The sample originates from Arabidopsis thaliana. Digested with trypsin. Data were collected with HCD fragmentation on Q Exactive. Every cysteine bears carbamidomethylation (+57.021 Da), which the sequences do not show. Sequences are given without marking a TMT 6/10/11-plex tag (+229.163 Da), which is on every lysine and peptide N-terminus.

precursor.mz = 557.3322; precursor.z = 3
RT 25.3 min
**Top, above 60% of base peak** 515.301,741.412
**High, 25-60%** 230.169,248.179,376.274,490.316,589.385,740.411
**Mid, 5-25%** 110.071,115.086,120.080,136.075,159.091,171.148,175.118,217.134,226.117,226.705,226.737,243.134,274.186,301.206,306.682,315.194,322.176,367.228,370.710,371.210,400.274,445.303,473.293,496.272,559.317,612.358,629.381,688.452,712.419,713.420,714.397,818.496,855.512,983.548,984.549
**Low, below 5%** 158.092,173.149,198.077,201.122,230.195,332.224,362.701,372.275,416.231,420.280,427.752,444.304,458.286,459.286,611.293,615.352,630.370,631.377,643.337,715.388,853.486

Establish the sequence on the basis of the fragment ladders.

The precursor at m/z 557.3322 with charge 3+ has a neutral mass of 1668.975 Da.

Starting from water plus a proton (19.018), the y series reads from the C-terminus:
y1 376.274: +357.256 = K(+229.16)
y2 490.316: +114.042 = N
y3 589.385: +99.069 = V
y4 688.452: +99.067 = V
Step from the final y ion to the whole peptide (MH+): 981.53 = unidentified residues

Here is the b series, read from the N-terminus and starting from a proton (1.007):
b1 301.206: +300.199 = A with the terminal +229.16
b2 400.274: +99.068 = V
b3 515.301: +115.027 = D
b4 612.358: +97.057 = P
b5 740.411: +128.053 = Q

Given the precursor mass, the b ion at 740.411 and the y ion at 688.452 break bonds that are 242.13 apart: maybe E + L/I; order not shown

Partial sequence: AVDPQ<242.13>VVNK.

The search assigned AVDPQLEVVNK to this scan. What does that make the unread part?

The gap of 242.13 is LE, calculated 242.127.
The whole peptide comes to 1668.982 Da, against 1668.975 measured.

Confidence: high, 99%
Fragment assignments:
230.169 cleaved tag
301.206 b(1)
376.274 y(1)
400.274 b(2)
473.293 y(2)-NH3
490.316 y(2)
515.301 b(3)
589.385 y(3)
612.358 b(4)
688.452 y(4)
712.419 a(5)
740.411 b(5)